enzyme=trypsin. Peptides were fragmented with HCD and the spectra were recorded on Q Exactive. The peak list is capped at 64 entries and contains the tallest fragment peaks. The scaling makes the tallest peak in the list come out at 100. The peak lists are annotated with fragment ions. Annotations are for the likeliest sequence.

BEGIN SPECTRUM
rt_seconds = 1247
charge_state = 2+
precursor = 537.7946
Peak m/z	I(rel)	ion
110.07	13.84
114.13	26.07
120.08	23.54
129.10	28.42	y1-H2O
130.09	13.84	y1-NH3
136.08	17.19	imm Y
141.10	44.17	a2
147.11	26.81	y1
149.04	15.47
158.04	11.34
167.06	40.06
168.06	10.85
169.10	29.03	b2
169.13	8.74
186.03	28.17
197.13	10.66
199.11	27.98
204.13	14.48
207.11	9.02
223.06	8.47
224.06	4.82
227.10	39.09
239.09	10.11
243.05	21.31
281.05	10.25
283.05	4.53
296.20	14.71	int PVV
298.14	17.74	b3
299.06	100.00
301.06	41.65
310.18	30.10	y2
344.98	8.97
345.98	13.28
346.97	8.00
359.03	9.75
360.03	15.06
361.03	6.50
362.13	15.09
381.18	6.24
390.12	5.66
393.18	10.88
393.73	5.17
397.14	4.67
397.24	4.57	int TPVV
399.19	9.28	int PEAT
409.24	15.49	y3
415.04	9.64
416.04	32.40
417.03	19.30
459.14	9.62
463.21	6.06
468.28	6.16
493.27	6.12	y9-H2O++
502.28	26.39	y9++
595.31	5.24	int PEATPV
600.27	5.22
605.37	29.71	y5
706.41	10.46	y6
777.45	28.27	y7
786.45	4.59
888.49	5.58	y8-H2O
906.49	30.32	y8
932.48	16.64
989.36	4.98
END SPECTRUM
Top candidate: APEATPVVYK [confident, 99%]
Modified residues: none; Molecular formula: C50H79N11O15; Calculated monoisotopic mass: 1073.5757 Da; Precursor error: -1.0 ppm; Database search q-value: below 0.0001; Order not fixed by the main ion series: P6-V7